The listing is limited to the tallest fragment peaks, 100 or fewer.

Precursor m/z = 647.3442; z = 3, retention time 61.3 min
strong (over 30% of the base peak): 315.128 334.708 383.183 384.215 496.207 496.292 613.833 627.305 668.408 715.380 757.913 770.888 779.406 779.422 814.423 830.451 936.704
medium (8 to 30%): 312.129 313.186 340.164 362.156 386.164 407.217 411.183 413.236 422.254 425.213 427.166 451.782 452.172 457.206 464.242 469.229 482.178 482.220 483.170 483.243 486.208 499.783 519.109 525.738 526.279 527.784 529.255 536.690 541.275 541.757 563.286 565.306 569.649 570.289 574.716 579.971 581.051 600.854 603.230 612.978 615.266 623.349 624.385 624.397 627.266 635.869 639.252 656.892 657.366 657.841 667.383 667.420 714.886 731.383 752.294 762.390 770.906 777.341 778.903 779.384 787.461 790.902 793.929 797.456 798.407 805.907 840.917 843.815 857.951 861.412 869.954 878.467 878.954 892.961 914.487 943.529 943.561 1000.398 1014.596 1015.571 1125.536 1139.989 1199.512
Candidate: LAQAQDALDALYK(+43.01)HLAR
Chance of being right: 50%
Ions assigned: y4 at 496.292, y5 +K(+43.01) at 667.383, y6 +Y at 830.451, y7 +L at 943.561, y8 +A at 1014.596, y9^2 +D at 565.306, y11^2 +AL at 657.366, y12^2 +D at 714.886, y13^2 +Q at 778.903, y14^2 +A at 814.423, y15^2 +Q at 878.467, b3 +LAQ at 313.186, b4 +A at 384.215, b6 +QD at 627.305, y6-NH3^2 at 407.217, y14-NH3^2 at 805.907, y15-NH3^2 at 869.954, y13^2 iso1 at 779.406

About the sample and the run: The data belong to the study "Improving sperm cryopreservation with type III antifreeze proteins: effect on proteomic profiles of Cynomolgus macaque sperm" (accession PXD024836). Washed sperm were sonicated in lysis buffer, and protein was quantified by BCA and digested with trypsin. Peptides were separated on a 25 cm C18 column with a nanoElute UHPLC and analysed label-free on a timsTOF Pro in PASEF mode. Conditions of this sample: organism: Macaca fascicularis; material: sperm. enzyme=trypsin. MS used: timsTOF Pro.